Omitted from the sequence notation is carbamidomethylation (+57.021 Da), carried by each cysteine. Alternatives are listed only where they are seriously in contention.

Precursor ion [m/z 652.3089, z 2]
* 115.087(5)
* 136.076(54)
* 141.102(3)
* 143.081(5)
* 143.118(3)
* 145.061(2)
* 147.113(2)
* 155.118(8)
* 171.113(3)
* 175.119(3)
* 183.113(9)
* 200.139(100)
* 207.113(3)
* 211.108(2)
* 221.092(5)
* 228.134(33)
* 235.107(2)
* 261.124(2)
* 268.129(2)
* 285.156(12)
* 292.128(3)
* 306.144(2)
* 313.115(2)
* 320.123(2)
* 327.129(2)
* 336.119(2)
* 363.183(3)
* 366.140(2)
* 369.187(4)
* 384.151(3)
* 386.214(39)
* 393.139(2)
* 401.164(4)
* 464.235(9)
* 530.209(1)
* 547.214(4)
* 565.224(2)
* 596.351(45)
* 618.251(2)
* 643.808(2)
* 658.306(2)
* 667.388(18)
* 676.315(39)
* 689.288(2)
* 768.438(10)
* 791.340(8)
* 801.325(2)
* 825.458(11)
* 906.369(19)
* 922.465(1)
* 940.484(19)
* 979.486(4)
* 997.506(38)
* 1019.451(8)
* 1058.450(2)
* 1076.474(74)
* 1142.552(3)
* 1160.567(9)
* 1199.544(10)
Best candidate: NIGLDDPDTSEK, 0.99
Modifications: none | Elemental formula: C53H86N14O24 | Theoretical neutral mass: 1302.5939 Da | From protein: Acetyl-CoA carboxylase 1 (ACC1, Q38970) | Position in protein: 1113-1124 | Taxon: Arabidopsis thaliana | Neutral mass: 1302.603 Da | Residues the ladder does not order: N1-I2, P7-D8, T9-E11
Fragment ions: 147.11 is y1, 464.24 is y4, 676.32 is y6, 791.34 is y7, 906.37 is y8, 1019.45 is y9, 1076.47 is y10, 228.13 is b2, 285.16 is b3, 658.31 is y6-18, 211.11 is b2-17, 268.13 is b3-17, 200.14 is a2, 143.12 is int(IG-28), 171.11 is int(IG), 401.16 is int(GLDD), 530.21 is int(PDTSE)

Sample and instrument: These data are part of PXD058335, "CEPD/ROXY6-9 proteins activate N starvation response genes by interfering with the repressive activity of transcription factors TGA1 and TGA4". Organism of origin: Arabidopsis thaliana. Proximity labeling (TurboID) was used to identify proteins near the glutaredoxin-like protein ROXY9/CEPD in Arabidopsis roots, to understand how CEPDs activate nitrogen starvation response genes through TGA1/TGA4 transcription factors. Roots from UBQ10:HA2-TurboID-ROXY9 lines (cepd quadruple mutant background) and a UBQ10:HA2-TurboID control line, grown under full-nutrition or full-to-low nitrogen transfer regimes, were biotin-labeled in 4 independent experiments. Sample conditions: strain: Col-0; material: root; treatment: biotin 150 µM, 1 h; extract: streptavidin pull-down of biotinylated proteins. Protease used: trypsin. Instrument = Q Exactive HF. Fragment m/z values are singly charged equivalents where a charge could be assigned, and as recorded otherwise.